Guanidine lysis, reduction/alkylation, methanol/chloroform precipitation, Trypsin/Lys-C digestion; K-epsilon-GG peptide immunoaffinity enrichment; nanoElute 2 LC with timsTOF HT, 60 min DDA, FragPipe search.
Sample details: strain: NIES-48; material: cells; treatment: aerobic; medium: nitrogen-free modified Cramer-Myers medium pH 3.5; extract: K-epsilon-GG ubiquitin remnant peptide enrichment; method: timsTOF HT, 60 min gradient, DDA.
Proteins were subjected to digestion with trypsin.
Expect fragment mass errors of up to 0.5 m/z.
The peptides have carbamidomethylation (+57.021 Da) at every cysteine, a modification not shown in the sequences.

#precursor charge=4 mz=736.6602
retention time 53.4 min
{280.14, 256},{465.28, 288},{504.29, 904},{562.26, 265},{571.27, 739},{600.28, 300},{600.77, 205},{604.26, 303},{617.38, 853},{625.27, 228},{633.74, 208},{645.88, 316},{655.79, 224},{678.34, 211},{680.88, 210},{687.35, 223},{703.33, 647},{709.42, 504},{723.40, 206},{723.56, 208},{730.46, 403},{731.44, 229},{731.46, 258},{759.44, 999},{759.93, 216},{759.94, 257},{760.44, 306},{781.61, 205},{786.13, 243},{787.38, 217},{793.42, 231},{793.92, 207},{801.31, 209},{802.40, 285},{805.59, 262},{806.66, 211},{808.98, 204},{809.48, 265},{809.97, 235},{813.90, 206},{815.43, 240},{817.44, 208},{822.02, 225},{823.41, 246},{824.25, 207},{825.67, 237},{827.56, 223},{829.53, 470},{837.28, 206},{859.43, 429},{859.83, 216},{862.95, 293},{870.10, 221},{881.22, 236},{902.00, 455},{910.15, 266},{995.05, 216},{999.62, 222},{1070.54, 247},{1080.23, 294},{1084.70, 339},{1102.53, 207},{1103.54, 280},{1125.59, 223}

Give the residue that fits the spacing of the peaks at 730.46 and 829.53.
The separation is 99.07, consistent with valine (V) at residue mass 99.07.

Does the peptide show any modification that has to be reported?
No, none to report.

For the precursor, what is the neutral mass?
2942.612 Da = 4 × (m/z − 1.00728).

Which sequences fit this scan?
VVGFHYVGPNAGEVTQGFALAVILGATKK, 0.99

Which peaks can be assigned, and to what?
504.29 = y5, 571.27 = b11++, 600.28 = b12++ or y6-NH3, 617.38 = y6, 703.33 = b6, 709.42 = y14++, 730.46 = y7, 731.44 = y7 iso1, 759.44 = y15++, 802.40 = b7, 809.48 = y16++, 829.53 = y8, 859.43 = b8, 902.00 = y18++, 995.05 = y20++, 1070.54 = b10, 1084.70 = y11

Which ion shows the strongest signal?
You are looking at y15++ at m/z 759.44, which corresponds to the last 15 residues (TQGFALAVILGATKK), charge 2+.